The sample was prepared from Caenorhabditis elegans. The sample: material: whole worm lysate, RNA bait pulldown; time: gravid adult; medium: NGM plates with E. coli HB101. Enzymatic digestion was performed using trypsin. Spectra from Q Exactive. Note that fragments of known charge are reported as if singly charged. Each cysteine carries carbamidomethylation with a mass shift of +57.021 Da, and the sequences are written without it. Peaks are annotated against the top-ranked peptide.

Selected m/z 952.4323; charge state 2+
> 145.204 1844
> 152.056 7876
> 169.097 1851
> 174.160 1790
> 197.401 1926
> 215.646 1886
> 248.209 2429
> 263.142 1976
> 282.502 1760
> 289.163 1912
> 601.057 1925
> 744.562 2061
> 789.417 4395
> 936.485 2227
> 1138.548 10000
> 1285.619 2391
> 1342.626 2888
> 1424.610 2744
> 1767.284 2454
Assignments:
289.163,y3+ +GGR
789.417,y9+
936.485,y10+ +F
1138.548,y12+ +SD
1285.619,y13+ +F
1342.626,y14+ +G
Best candidate: GGFGGGEGFSDFGSVSGLGGR - 90%
Chemical formula: C82H118N24O29
Precursor mass error: +0.2 ppm
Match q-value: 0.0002
Source protein: CCHC-type domain-containing protein (egc-2, Q18244)
Position in protein: 54-74
Species: Caenorhabditis elegans
Observed mass: 1902.850 Da
Order taken from the database: G1-E7, S10-D11, G13-L18, G19-R21